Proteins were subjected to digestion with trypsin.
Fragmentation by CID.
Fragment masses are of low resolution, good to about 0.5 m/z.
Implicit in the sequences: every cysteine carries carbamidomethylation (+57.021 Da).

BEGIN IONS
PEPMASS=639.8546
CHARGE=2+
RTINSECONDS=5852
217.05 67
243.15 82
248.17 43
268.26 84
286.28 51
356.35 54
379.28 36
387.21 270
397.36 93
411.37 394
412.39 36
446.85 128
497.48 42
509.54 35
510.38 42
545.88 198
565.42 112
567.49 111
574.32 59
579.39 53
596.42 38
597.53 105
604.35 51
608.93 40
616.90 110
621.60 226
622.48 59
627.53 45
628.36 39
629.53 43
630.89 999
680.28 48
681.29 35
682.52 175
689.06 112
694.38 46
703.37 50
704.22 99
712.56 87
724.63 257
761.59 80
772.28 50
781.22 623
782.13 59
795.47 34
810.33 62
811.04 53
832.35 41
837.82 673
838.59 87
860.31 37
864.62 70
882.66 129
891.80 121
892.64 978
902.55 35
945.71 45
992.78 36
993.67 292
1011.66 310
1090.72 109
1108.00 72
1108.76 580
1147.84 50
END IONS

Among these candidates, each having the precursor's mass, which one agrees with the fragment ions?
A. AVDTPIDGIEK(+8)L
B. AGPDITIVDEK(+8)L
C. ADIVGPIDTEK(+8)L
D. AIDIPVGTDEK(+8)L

A, that is, AVDTPIDGIEK(+8)L. Series b and y, matched ions: 20 for A, 8 for B, 9 for C and 9 for D.

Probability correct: 99%
Peaks accounted for: b3-H2O or y2 (268.26); b3 (286.28); y3-H2O (379.28); b4 (387.21); y3 (397.36); y8++ (446.85); y9++ (497.48); y4 (510.38); y10-H2O++ (545.88); y5 (567.49); b6-H2O (579.39); b6 (597.53); p-H2O++ (630.89); y6 (682.52); b7-H2O (694.38); b7 (712.56); b9-H2O (864.62); b9 (882.66); y8 (892.64); y9 (993.67); b10 (1011.66); y10-H2O (1090.72); y10 (1108.76); b11 (1147.84)